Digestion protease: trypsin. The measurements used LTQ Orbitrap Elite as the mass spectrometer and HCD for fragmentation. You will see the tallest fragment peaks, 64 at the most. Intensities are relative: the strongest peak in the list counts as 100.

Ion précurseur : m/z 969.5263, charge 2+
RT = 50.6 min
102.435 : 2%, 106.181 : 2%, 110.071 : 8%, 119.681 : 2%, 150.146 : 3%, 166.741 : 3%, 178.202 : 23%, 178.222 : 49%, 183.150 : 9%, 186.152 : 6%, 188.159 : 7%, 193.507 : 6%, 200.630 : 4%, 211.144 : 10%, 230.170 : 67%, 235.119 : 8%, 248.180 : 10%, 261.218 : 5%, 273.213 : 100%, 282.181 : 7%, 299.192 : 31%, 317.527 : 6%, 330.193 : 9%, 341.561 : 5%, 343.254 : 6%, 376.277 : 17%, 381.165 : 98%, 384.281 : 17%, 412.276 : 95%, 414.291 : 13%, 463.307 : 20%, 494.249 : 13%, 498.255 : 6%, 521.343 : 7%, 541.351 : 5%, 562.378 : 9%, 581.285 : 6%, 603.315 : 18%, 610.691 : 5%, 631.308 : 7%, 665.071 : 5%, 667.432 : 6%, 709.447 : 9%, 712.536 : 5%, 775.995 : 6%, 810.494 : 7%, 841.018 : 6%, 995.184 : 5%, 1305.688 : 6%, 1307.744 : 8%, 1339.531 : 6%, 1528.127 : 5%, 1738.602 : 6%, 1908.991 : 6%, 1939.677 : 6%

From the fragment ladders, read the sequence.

Precursor neutral mass is 1937.038 Da (m/z 969.5263, charge state 2+).

y ladder from the C-terminus, baseline water + proton = 19.018:
y1 376.277: +357.259 = K(+229.16)
y2 463.307: +87.030 = S
y3 562.378: +99.071 = V
y4 709.447: +147.069 = F
y5 810.494: +101.047 = T
y? 1307.744: +497.250 = an unread stretch
What remains between the final y ion and the whole peptide (MH+)? 630.30 = an unread stretch

Stepping through the b ions from the N-terminus, beginning from a proton (1.007):
b1 381.165: +380.158 = C(+47.98) with the terminal +229.16
b2 494.249: +113.084 = L/I
b3 631.308: +137.059 = H

These steps get as far as (tmt)-C(triox)LH[497.250]TFVSK(tmt), leaving the gaps open. Each L may be isoleucine.

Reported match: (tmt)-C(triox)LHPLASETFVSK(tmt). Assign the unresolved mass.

497.250: PLASE, 497.249 by calculation
The peptide's calculated mass is 1937.033 Da.

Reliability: high, 90%
Marked peaks:
110.07	Imm-H
230.17	tag ion
282.18	internal PLA
376.28	y1
381.17	b1
463.31	y2
494.25	b2
498.26	internal PLASE
562.38	y3
603.32	a3
631.31	b3
709.45	y4
810.49	y5
1307.74	y10